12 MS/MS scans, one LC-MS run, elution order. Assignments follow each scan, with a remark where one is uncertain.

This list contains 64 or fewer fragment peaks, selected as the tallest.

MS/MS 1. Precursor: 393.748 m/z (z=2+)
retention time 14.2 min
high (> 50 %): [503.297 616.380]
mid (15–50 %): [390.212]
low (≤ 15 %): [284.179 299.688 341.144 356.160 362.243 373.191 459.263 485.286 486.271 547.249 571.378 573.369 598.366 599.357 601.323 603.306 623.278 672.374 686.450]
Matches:
1. GIILTNR (moderate)
Labelled peaks: 299.69 y(5)-H2O²⁺, 390.21 y(3), 485.29 y(4)-H2O, 486.27 y(4)-NH3, 503.30 y(4), 598.37 y(5)-H2O, 599.36 y(5)-NH3, 616.38 y(5)

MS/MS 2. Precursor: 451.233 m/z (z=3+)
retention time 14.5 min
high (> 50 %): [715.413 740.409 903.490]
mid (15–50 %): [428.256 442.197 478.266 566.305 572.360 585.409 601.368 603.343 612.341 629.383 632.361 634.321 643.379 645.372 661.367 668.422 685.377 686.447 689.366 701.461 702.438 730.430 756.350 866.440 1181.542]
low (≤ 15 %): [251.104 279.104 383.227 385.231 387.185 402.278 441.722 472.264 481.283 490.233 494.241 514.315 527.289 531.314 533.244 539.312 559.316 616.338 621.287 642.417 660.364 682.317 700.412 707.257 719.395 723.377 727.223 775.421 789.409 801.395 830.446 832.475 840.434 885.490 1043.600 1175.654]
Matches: unassigned

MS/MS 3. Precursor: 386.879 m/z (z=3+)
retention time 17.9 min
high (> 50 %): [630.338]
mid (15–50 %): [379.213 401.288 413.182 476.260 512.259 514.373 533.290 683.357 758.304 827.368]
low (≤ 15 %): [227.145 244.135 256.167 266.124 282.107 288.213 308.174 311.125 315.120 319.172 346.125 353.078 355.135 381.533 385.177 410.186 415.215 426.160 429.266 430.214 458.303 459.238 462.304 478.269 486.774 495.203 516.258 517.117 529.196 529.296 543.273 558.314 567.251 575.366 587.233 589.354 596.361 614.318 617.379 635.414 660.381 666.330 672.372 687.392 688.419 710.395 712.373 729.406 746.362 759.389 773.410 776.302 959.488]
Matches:
1. WDKVPGPGFR (strong)
Mods: none
Intensity explained: 49%
Labelled peaks: 379.21 y(3), 413.18 b(3)-NH3, 429.27 y(8)²⁺, 430.21 b(3), 459.24 y(4)-NH3, 476.26 y(4), 486.77 y(9)²⁺, 512.26 b(4)-NH3, 516.26 y(5)-NH3, 533.29 y(5), 630.34 y(6), 666.33 b(6)-NH3, 683.36 b(6), 712.37 y(7)-NH3, 729.41 y(7)

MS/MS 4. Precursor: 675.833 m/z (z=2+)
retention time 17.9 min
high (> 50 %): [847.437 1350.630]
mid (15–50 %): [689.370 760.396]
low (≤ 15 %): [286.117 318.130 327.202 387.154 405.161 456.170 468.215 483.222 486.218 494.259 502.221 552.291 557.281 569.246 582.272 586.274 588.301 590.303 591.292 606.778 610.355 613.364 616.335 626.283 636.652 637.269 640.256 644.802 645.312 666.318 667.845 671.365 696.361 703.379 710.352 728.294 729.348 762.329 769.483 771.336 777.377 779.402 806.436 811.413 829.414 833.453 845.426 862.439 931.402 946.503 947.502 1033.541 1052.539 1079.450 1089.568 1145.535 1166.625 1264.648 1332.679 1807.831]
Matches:
1. TSESVSAPGMSIGK (strong)
Mods: none
Intensity explained: 37%
Labelled peaks: 318.13 b(3), 387.15 b(4)-H2O, 405.16 b(4), 486.22 b(5)-H2O, 671.37 y(7)-H2O, 689.37 y(7), 760.40 y(8), 829.41 y(9)-H2O, 847.44 y(9), 946.50 y(10), 1033.54 y(11), 1145.54 y(12)-NH3

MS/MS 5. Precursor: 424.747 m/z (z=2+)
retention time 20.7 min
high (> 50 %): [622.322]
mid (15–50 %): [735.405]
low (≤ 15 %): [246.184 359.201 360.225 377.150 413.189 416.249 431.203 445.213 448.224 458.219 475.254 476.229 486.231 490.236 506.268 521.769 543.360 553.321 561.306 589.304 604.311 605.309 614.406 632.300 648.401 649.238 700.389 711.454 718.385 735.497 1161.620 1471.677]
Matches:
1. IIFDNVK (strong)
Mods: none
Intensity explained: 78%
Labelled peaks: 246.18 y(2), 359.20 y(6)-H2O²⁺, 360.23 y(3), 377.15 int FDN, 475.25 y(4), 604.31 y(5)-H2O, 622.32 y(5), 718.39 y(6)-NH3, 735.41 y(6)

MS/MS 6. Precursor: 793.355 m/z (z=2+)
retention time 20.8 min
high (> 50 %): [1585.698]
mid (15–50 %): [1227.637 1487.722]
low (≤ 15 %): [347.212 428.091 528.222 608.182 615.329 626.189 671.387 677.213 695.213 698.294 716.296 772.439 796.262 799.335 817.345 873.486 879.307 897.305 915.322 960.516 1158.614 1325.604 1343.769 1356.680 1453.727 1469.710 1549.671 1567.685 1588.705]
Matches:
1. MEAIMRC[Carbamidomethyl]GGGNDFK (weak)
Labelled peaks: 1325.60 y(12), 1585.70 precursor

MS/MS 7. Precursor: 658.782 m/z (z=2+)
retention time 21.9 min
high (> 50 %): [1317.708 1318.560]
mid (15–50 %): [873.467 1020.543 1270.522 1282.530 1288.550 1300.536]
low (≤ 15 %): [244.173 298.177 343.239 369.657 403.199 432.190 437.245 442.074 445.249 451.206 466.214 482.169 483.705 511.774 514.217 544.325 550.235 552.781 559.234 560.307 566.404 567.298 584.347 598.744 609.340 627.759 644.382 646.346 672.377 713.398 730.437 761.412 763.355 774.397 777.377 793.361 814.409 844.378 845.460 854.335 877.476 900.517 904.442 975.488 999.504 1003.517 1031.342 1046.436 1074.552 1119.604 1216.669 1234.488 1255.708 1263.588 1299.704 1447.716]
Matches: unknown

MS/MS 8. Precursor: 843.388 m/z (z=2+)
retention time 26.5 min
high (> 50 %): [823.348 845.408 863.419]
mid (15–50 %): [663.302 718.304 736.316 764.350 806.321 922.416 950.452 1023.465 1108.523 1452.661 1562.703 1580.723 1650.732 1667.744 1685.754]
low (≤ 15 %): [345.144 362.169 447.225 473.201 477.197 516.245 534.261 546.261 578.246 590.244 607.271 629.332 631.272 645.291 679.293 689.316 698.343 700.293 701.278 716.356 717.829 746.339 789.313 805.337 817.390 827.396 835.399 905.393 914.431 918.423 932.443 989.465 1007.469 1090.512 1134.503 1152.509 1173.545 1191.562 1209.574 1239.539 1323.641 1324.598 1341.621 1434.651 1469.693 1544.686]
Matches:
1. FAIDTTDGTTEETER (moderate)
Labelled peaks: 447.23 b(4), 516.25 y(4)-H2O, 645.29 y(5)-H2O, 663.30 y(5), 746.34 b(7)-H2O, 764.35 b(7), 905.39 y(8)-NH3, 922.42 b(9), 1023.47 b(10), 1134.50 b(11)-H2O, 1152.51 b(11), 1239.54 y(11), 1685.75 precursor

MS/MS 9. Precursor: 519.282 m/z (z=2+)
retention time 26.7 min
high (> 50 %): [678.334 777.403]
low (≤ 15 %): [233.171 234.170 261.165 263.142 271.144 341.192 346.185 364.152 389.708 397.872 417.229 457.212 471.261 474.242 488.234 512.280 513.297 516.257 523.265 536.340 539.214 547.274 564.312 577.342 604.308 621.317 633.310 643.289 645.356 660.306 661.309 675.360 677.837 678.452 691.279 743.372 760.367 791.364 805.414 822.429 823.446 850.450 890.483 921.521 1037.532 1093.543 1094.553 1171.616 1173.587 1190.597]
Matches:
1. FIVGFGAGNR (very strong)
Mods: none
Intensity explained: 64%
Labelled peaks: 346.19 y(3), 457.21 y(5)-NH3, 474.24 y(5), 564.31 b(5), 621.32 y(6), 661.31 y(7)-NH3, 678.33 y(7), 760.37 y(8)-NH3, 777.40 y(8), 890.48 y(9)

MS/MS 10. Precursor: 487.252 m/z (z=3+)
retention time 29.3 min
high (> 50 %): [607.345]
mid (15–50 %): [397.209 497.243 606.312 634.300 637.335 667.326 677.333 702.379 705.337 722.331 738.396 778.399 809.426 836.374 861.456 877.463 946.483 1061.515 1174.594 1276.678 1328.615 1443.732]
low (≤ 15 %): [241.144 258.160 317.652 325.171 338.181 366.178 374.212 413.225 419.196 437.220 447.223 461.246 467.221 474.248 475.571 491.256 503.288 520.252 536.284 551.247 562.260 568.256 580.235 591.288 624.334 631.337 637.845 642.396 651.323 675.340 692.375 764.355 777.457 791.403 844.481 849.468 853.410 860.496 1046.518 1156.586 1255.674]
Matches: unassigned

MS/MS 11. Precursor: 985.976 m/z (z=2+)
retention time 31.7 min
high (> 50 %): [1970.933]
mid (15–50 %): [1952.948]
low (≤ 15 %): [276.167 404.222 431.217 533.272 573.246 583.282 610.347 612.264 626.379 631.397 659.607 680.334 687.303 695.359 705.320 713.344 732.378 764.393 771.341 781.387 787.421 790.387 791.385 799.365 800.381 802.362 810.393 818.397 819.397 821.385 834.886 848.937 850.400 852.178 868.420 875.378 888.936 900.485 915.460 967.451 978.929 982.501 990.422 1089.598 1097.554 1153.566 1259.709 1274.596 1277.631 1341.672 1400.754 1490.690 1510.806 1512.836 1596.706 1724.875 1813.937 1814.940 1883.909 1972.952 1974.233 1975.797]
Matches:
1. STSVTDNLGDLSTFEGATR (very strong)
Mods: none
Intensity explained: 53%
Labelled peaks: 276.17 y(2), 404.22 y(4), 533.27 y(5), 573.25 b(6)-H2O, 680.33 y(6), 687.30 b(7)-H2O, 781.39 y(7), 800.38 b(8)-H2O, 818.40 b(8), 850.40 y(8)-H2O, 868.42 y(8), 990.42 b(10), 1153.57 y(11), 1274.60 b(13)-NH3, 1883.91 y(18), 1970.93 precursor

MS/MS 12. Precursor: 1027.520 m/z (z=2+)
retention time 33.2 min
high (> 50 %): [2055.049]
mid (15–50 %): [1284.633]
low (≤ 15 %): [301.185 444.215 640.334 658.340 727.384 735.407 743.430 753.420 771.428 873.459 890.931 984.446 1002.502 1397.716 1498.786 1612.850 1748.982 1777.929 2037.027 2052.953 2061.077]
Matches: no peptide assigned

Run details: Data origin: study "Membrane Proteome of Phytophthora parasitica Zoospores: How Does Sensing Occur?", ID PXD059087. The sample comes from Phytophthora nicotianae. Recorded for this sample: material: zoospore flagella membrane fraction; time: zoospore stage; medium: V8 liquid medium, then 2% water agar for 7 days, zoospores released in water; extract: membrane-enriched (Mem-PER), SDS-PAGE gel band in-gel tryptic digest. Proteins were proteolysed with trypsin. MS/MS acquired on timsTOF Pro.